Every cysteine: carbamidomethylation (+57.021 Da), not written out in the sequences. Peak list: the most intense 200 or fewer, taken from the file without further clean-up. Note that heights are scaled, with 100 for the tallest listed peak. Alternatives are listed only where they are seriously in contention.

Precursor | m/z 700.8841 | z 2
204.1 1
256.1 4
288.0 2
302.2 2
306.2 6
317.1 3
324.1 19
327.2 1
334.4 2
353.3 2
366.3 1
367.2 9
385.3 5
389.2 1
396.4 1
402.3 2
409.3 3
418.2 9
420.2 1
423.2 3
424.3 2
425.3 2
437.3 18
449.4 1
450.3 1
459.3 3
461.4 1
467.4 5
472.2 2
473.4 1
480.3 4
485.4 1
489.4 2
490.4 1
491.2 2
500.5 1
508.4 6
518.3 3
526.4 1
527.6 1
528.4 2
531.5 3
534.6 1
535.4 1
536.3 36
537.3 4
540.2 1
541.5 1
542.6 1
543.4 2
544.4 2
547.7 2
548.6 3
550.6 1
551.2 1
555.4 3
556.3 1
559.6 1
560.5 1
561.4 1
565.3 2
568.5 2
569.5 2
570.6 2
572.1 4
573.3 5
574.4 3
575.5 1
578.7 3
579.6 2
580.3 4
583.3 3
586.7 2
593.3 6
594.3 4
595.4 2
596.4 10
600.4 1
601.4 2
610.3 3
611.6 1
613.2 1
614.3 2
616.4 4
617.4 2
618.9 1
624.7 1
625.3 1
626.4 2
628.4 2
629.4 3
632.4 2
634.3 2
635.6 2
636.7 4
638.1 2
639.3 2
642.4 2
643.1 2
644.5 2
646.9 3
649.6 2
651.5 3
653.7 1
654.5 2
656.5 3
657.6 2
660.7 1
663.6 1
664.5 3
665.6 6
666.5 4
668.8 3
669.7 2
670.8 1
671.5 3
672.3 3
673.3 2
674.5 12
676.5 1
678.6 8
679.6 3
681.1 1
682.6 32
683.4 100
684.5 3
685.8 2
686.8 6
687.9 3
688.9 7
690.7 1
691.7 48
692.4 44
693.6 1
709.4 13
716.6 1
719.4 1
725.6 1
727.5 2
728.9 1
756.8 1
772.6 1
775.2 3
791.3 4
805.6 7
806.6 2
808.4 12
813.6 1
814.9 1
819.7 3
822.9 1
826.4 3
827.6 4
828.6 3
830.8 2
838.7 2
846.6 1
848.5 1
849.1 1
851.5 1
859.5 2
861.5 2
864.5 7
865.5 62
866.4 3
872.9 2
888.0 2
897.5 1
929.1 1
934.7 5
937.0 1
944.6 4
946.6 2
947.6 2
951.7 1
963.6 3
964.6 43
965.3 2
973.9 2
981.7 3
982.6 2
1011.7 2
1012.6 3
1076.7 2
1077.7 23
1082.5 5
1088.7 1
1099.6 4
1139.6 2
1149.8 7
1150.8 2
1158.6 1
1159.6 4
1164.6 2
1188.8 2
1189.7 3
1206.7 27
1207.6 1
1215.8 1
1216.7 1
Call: GHEIVGVIENTPK[+8.0142] (confidence 99%)
Elemental formula: C55[13C]6H101N15[15N]2O20
Precursor mass error: -1.0 ppm
Bonds covered: 10 of 12
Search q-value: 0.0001
Taxon: Staphylococcus aureus
Neutral mass: 1399.754 Da
Order taken from the database: G1-H2, P12-K13
Peak annotations: 306.2 [b3-H2O]; 324.1 [b3]; 353.3 [y3]; 409.3 [a4]; 437.3 [b4]; 467.4 [y4]; 508.4 [a5]; 518.3 [b5-H2O]; 536.3 [b5]; 537.3 [b5+i]; 593.3 [b6]; 596.4 [y5]; 674.5 [b7-H2O]; 691.7 [prec-H2O²⁺]; 709.4 [y6]; 805.6 [b8]; 806.6 [b8+i]; 808.4 [y7]; 865.5 [y8]; 866.4 [y8+i]; 946.6 [y9-H2O]; 964.6 [y9]; 1077.7 [y10]; 1149.8 [b11]; 1150.8 [b11+i]; 1189.7 [y11-NH3]; 1206.7 [y11]; 1207.6 [y11+i]

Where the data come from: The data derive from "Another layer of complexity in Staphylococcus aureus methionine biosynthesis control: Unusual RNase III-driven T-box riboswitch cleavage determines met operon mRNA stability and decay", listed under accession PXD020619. This one is from Staphylococcus aureus subsp. aureus str. Newman. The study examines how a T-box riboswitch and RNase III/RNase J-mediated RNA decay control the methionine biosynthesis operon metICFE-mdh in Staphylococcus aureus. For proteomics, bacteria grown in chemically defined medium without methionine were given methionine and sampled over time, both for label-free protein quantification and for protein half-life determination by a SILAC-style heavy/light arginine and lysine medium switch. Enzymatic digestion was performed using trypsin. The fragments were produced by CID. Fragment m/z values are accurate only to about 0.5.